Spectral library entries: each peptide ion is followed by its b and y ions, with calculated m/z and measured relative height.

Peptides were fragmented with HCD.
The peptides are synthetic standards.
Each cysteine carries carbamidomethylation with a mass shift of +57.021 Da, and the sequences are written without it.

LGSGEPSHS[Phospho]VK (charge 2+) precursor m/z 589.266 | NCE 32
[147.113]=140 <y1>
[171.113]=320 <b2>
[246.181]=110 <y2>
[258.145]=140 <b3>
[315.166]=60 <b4>
[367.665]=210 <y6^2>
[413.180]=90 <y3>
[444.209]=170 <b5>
[460.697]=80 <y8^2>
[504.213]=210 <y9^2>
[532.724]=340 <y10^2>
[550.238]=50 <y4>
[628.294]=20 <b7>
[734.323]=999 <y6>
[920.387]=160 <y8>
[1007.419]=130 <y9>
[1064.441]=200 <y10>

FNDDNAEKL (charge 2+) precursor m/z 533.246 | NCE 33
[132.102]=210 <y1>
[260.197]=759 <y2>
[262.119]=519 <b2>
[377.146]=90 <b3>
[389.239]=270 <y3>
[460.277]=250 <y4>
[492.173]=60 <b4>
[574.320]=320 <y5>
[677.253]=60 <b6>
[689.346]=300 <y6>
[804.373]=999 <y7>
[918.416]=959 <y8>

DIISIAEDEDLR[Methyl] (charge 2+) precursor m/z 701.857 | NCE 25
[189.135]=30 <y1>
[229.118]=490 <b2>
[302.219]=130 <y2>
[342.202]=180 <b3>
[417.246]=40 <y3>
[429.234]=140 <b4>
[487.743]=50 <y8^2>
[531.259]=10 <y9^2>
[546.288]=20 <y4>
[587.801]=130 <y10^2>
[613.356]=50 <b6>
[661.315]=150 <y5>
[790.358]=330 <y6>
[861.395]=999 <y7>
[974.479]=240 <y8>
[1061.511]=649 <y9>
[1174.595]=120 <y10>

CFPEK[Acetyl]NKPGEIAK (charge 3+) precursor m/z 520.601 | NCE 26
[147.113]=20 <y1>
[218.150]=20 <y2>
[308.106]=110 <b2>
[331.234]=10 <y3>
[473.726]=30 <b7^2>
[513.801]=30 <y9^2>
[578.322]=30 <y10^2>
[614.351]=80 <y6>
[626.848]=999 <y11^2>
[700.383]=30 <y12^2>
[707.345]=10 <b12^2>
[1026.594]=10 <y9>

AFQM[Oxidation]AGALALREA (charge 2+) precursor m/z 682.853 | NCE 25
[219.113]=240 <b2>
[347.171]=360 <b3>
[375.199]=430 <y3>
[488.283]=410 <y4>
[494.207]=330 <b4>
[509.771]=40 <y10^2>
[559.320]=659 <y5>
[565.244]=130 <b5>
[573.800]=919 <y11^2>
[622.265]=60 <b6>
[638.329]=260 <b12^2>
[647.335]=200 <y12^2>
[672.404]=490 <y6>
[693.302]=160 <b7>
[743.441]=220 <y7>
[800.462]=999 <y8>
[806.387]=150 <b8>
[871.500]=729 <y9>
[877.424]=100 <b9>
[990.508]=60 <b10>
[1018.535]=589 <y10>
[1146.609]=170 <b11>

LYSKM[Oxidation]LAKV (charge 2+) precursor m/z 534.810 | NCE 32
[118.086]=70 <y1>
[246.181]=420 <y2>
[277.155]=400 <b2>
[317.218]=110 <y3>
[364.187]=60 <b3>
[396.736]=220 <y7^2>
[430.302]=60 <y4>
[476.270]=190 <b8^2>
[478.268]=400 <y8^2>
[492.282]=40 <b4>
[577.338]=170 <y5>
[639.317]=100 <b5>
[705.433]=100 <y6>
[752.401]=90 <b6>
[792.465]=999 <y7>
[823.438]=290 <b7>
[951.533]=40 <b8>
[955.528]=280 <y8>

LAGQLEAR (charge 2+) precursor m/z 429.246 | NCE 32
[175.119]=90 <y1>
[185.128]=260 <b2>
[242.150]=30 <b3>
[246.156]=220 <y2>
[370.208]=20 <b4>
[375.199]=130 <y3>
[488.283]=270 <y4>
[616.341]=80 <y5>
[673.363]=999 <y6>
[744.400]=569 <y7>

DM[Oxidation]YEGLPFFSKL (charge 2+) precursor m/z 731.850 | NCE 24
[260.197]=130 <y2>
[263.070]=629 <b2>
[347.229]=280 <y3>
[426.133]=220 <b3>
[494.297]=160 <y4>
[555.176]=190 <b4>
[600.819]=30 <y10^2>
[612.197]=100 <b5>
[641.366]=40 <y5>
[674.336]=30 <y11^2>
[725.281]=440 <b6>
[738.419]=999 <y6>
[822.334]=10 <b7>
[851.503]=60 <y7>
[908.524]=370 <y8>
[969.402]=50 <b8>
[1037.567]=200 <y9>
[1116.471]=80 <b9>
[1200.630]=330 <y10>
[1203.503]=30 <b10>

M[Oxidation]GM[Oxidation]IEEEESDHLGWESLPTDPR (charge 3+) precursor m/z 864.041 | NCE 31
[175.119]=60 <y1>
[205.064]=60 <b2>
[272.172]=999 <y2>
[352.100]=170 <b3>
[465.184]=20 <b4>
[585.299]=70 <y5>
[594.226]=20 <b5>
[785.415]=40 <y7>
[805.384]=10 <y14^2>
[903.353]=20 <b15^2>
[914.458]=50 <y8>
[934.427]=40 <y16^2>
[998.948]=40 <y17^2>
[1063.469]=60 <y18^2>
[1120.011]=40 <y19^2>
[1157.559]=80 <y10>
[1270.643]=40 <y11>

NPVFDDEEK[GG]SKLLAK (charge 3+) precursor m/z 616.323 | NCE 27
[147.113]=40 <y1>
[212.103]=140 <b2>
[218.150]=50 <y2>
[311.171]=210 <b3>
[444.318]=20 <y4>
[451.295]=30 <y7^2>
[515.816]=30 <y8^2>
[580.338]=50 <y9^2>
[637.851]=120 <y10^2>
[659.445]=30 <y6>
[695.365]=300 <y11^2>
[768.899]=999 <y12^2>
[818.433]=410 <y13^2>
[866.959]=120 <y14^2>

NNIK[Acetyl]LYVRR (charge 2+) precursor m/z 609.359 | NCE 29
[175.119]=919 <y1>
[229.093]=999 <b2>
[342.177]=529 <b3>
[438.774]=60 <y6^2>
[495.316]=240 <y7^2>
[512.283]=200 <b4>
[552.338]=300 <y8^2>
[593.352]=150 <y4>
[625.367]=80 <b5>
[706.436]=300 <y5>
[876.541]=320 <y6>
[989.625]=80 <y7>
[1043.600]=539 <b8>

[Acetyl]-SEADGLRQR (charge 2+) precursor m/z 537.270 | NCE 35
[130.050]=80 <b1>
[175.119]=110 <y1>
[259.092]=50 <b2>
[303.178]=60 <y2>
[315.196]=999 <y5^2>
[330.130]=40 <b3>
[372.709]=20 <y6^2>
[408.228]=160 <y7^2>
[472.749]=30 <y8^2>
[502.178]=20 <b5>
[629.384]=10 <y5>
[744.411]=10 <y6>
[771.363]=30 <b7>
[899.422]=20 <b8>

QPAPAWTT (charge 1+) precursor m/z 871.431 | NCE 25
[226.119]=53 <b2>
[297.156]=131 <b3>
[394.208]=13 <b4>
[407.193]=131 <y3>
[465.246]=66 <b5>
[575.282]=999 <y5>
[646.320]=276 <y6>
[651.325]=171 <b6>
[743.372]=79 <y7>
[752.373]=118 <b7>